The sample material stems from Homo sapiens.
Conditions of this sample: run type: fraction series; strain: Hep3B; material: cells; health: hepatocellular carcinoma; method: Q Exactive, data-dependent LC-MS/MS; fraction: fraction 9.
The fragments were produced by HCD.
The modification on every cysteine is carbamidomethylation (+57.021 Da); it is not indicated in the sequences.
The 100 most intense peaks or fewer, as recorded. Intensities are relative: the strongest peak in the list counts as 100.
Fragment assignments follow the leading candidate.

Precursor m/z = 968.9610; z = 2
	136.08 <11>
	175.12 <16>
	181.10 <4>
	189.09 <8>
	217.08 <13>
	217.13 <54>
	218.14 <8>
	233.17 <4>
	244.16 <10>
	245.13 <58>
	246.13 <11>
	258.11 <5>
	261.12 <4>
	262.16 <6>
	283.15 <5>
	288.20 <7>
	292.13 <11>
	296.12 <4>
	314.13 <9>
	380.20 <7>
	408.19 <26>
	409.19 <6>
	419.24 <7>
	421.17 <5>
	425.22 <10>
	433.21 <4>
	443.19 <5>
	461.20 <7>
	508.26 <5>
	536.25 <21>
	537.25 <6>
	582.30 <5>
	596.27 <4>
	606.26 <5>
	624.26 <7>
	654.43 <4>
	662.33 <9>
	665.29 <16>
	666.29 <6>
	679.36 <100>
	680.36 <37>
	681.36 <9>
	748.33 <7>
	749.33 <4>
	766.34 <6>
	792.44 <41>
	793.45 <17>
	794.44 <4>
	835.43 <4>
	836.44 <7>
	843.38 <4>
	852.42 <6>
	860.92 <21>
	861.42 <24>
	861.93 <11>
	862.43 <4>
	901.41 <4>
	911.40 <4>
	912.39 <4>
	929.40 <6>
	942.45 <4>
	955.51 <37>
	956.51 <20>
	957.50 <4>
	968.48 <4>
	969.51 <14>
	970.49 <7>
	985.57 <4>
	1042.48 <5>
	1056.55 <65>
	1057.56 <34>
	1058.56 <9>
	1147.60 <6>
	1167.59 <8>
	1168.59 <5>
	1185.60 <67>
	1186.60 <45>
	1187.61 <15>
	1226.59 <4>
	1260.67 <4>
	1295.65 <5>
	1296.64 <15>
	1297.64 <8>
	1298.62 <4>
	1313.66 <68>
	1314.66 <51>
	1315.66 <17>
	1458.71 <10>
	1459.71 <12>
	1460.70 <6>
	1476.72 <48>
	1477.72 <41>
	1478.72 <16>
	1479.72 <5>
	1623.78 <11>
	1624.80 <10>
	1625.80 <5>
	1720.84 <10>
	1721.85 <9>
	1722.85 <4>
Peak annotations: 175.12 = y(1)+ +R | 288.20 = y(2)+ +I | 419.24 = y(3)+ +M | 582.30 = y(4)+ +Y | 679.36 = y(5)+ +P | 792.44 = y(6)+ +L | 955.51 = y(7)+ +Y | 1056.55 = y(8)+ +T | 1185.60 = y(9)+ +E | 1313.66 = y(10)+ +Q | 1476.72 = y(11)+ +Y | 1623.78 = y(12)+ +F | 1720.84 = y(13)+ +P | 860.92 = y(13)++ | 217.08 = b(2)+ +SE | 314.13 = b(3)+ +P | 461.20 = b(4)+ +F | 624.26 = b(5)+ +Y | 662.33 = y(5)-NH3+ | 1167.59 = y(9)-H2O+ | 1295.65 = y(10)-H2O+ | 1296.64 = y(10)-NH3+ | 1458.71 = y(11)-H2O+ | 296.12 = b(3)-H2O+ | 443.19 = b(4)-H2O+ | 606.26 = b(5)-H2O+ | 189.09 = a(2)+ | 433.21 = a(4)+ | 596.27 = a(5)+ | 217.13 = PF-CO internal | 245.13 = PF internal | 258.11 = QE internal | 261.12 = PY internal | 292.13 = YQ internal | 408.19 = PFY internal | 421.17 = YQE internal | 536.25 = PFYQ internal | 665.29 = PFYQE internal | 766.34 = PFYQET internal | 136.08 = immonium Y | 218.14 = PF-CO internal isotope | 246.13 = PF internal isotope | 409.19 = PFY internal isotope | 537.25 = PFYQ internal isotope | 666.29 = PFYQE internal isotope | 680.36 = y(5)+ isotope | 681.36 = y(5)+ 2nd isotope | 793.45 = y(6)+ isotope | 794.44 = y(6)+ 2nd isotope | 861.42 = y(13)++ isotope | 861.93 = y(13)++ 2nd isotope | 862.43 = y(13)++ 3rd isotope | 956.51 = y(7)+ isotope | 1057.56 = y(8)+ isotope | 1058.56 = y(8)+ 2nd isotope | 1168.59 = y(9)-H2O+ isotope | 1186.60 = y(9)+ isotope | 1187.61 = y(9)+ 2nd isotope | 1297.64 = y(10)-NH3+ isotope | 1314.66 = y(10)+ isotope | 1315.66 = y(10)+ 2nd isotope | 1459.71 = y(11)-H2O+ isotope | 1460.70 = y(11)-H2O+ 2nd isotope | 1477.72 = y(11)+ isotope | 1478.72 = y(11)+ 2nd isotope | 1479.72 = y(11)+ 3rd isotope | 1624.80 = y(12)+ isotope | 1625.80 = y(12)+ 2nd isotope | 1721.85 = y(13)+ isotope | 1722.85 = y(13)+ 2nd isotope
Likeliest peptide: SEPFYQETYLPYMIR (99%)
PTMs: none
Chemical formula: C91H129N19O26S
Theoretical neutral mass: 1935.9077 Da
Mass error: -0.1 ppm
Cleavages seen: 13 of 14
Species: Homo sapiens
Observed mass: 1935.907 Da
Stretches of unproven order: S1-E2